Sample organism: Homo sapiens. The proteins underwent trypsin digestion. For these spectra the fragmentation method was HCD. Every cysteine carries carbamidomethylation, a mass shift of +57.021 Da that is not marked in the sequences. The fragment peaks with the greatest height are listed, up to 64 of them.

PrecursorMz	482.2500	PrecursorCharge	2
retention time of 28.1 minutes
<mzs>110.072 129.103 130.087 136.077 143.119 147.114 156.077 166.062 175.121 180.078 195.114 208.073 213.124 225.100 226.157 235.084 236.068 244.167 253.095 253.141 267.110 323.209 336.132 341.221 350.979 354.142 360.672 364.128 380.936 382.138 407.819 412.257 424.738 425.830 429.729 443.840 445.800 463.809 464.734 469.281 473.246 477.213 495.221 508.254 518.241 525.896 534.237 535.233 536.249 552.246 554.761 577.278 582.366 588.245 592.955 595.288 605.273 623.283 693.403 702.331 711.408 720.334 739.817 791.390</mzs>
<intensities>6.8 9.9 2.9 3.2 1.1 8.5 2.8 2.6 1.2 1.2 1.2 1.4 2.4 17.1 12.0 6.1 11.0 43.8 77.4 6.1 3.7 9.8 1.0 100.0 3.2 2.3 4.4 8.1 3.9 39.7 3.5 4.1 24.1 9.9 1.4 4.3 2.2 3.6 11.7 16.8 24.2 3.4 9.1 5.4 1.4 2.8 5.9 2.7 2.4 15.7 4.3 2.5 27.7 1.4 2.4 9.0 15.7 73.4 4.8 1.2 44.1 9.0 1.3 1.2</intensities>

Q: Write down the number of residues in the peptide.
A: 9 amino acid residues.

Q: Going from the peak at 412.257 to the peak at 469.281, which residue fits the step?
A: That is a gap of 57.024, so it matches glycine (G) (residue mass 57.021).

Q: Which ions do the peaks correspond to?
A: 147.11 -> y_1 +K | 244.17 -> y_2 +P | 341.22 -> y_3 +P | 412.26 -> y_4 +A | 469.28 -> y_5 +G | 582.37 -> y_6 +L | 711.41 -> y_7 +E | 424.74 -> y_8^2+ +H | 253.10 -> b_2 +DH | 382.14 -> b_3 +E | 495.22 -> b_4 +L | 552.25 -> b_5 +G | 623.28 -> b_6 +A | 720.33 -> b_7 +P | 360.67 -> b_7^2+ | 129.10 -> y_1-H2O | 130.09 -> y_1-NH3 | 226.16 -> y_2-H2O | 323.21 -> y_3-H2O | 693.40 -> y_7-H2O | 235.08 -> b_2-H2O | 364.13 -> b_3-H2O | 477.21 -> b_4-H2O | 534.24 -> b_5-H2O | 605.27 -> b_6-H2O | 702.33 -> b_7-H2O | 225.10 -> a_2 | 354.14 -> a_3 | 595.29 -> a_6 | 473.25 -> precursor-H2O^2+ | 195.11 -> int(PP) | 267.11 -> int(HE) | 110.07 -> imm H

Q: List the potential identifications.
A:
1. DHELGAPPK | 99%